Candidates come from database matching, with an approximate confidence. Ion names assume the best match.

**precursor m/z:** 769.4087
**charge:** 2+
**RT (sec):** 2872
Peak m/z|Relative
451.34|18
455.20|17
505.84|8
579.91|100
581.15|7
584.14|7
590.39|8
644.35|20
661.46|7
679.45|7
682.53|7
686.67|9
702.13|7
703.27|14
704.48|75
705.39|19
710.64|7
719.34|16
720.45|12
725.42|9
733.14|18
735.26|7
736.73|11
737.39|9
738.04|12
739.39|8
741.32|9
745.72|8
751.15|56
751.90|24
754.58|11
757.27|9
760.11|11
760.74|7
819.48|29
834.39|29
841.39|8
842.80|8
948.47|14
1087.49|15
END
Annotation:
* 451.34 = y(1)
* 704.48 = y(4)
* 819.48 = y(5)
* 948.47 = y(6)
* 579.91 = y(8) 2+
* 644.35 = y(9) 2+
* 719.34 = b(6)
* 834.39 = b(7)
* 1087.49 = b(10)
* 590.39 = b(5) or y(3)-NH3
* 705.39 = y(4) iso1
Sequences that fit:
1) SYEPLEDPGVK[TMTpro] (0.99)
Formula: C63[13C]7H109N13[15N]2O23
Monoisotopic mass: 1536.7996 Da
Share of listed intensity explained: 50%
Bond coverage: 6 of 10
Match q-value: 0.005
Source protein: Transaldolase (TALDO1, P37837)
Taxon: Homo sapiens
Measured neutral mass: 1536.803 Da
Order not shown by the fragments: S1-Y2, P4-L5, P8-V10

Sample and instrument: The material is from Homo sapiens. Experimental condition: material: retina (macular punch inferior to fovea); mixed in multiplex: post-mortem interval 12 h and 18 h, 7 donors; fraction: high pH fraction 17% acetonitrile. The digesting enzyme was trypsin. The instrument was Orbitrap Eclipse, and the fragmentation method was CID. Fragment tolerance: 0.5 m/z.